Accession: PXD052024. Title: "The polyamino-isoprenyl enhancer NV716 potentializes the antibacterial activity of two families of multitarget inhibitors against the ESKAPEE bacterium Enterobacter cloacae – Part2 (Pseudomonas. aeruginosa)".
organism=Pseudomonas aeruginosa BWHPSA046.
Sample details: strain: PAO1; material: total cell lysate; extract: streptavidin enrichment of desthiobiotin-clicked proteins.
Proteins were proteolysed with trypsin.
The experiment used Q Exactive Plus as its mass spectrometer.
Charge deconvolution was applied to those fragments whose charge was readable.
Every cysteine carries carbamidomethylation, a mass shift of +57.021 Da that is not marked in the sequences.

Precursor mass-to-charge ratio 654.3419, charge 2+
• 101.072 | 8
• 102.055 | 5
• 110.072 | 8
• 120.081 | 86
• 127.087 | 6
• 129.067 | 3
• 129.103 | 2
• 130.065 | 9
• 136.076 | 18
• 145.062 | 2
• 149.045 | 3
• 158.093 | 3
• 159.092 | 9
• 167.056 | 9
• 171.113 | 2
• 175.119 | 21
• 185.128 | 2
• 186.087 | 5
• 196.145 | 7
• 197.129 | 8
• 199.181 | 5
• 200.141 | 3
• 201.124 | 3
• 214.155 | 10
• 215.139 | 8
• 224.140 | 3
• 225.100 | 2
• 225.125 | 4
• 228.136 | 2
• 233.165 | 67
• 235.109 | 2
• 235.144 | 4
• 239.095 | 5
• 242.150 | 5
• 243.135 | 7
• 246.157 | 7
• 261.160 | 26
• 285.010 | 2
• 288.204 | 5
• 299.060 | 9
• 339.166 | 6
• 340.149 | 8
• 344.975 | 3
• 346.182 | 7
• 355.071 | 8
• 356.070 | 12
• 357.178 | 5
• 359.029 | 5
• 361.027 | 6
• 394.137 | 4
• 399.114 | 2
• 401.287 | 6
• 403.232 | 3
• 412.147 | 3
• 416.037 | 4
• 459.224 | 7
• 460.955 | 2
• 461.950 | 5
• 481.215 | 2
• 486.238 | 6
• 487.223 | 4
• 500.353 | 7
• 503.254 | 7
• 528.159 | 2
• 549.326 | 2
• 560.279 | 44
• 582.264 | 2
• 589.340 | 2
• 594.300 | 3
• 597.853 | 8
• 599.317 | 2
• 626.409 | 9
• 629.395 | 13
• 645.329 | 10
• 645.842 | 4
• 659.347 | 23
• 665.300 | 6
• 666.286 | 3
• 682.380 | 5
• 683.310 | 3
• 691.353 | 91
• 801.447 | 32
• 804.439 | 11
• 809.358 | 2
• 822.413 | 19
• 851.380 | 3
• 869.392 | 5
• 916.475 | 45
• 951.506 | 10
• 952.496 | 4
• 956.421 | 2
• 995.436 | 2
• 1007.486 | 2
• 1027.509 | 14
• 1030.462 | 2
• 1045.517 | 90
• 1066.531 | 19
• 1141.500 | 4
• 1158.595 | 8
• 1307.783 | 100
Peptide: QLDFLPGQYAR (firm)
PTMs: none | Molecular formula: C60H90N16O17 | Error: +1.7 ppm | Intensity explained: 30% | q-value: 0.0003 | Precursor neutral mass: 1306.669 Da | Order not fixed by the main ion series: Q1-L2, G7-Y9
Annotated peaks: 101.072 (a1) | 120.081 (imm. F) | 136.076 (imm. Y) | 158.093 (y1-NH3) | 175.119 (y1) | 214.155 (a2) | 224.140 (b2-H2O) | 225.125 (b2-NH3) | 242.150 (b2) | 246.157 (y2) | 339.166 (b3-H2O) | 340.149 (b3-NH3) | 346.182 (y6²⁺) | 357.178 (b3) | 486.238 (b4-H2O) | 487.223 (b4-NH3) | 594.300 (y5) | 599.317 (b5-H2O) | 691.353 (y6) | 804.439 (y7) | 951.506 (y8) | 1066.531 (y9)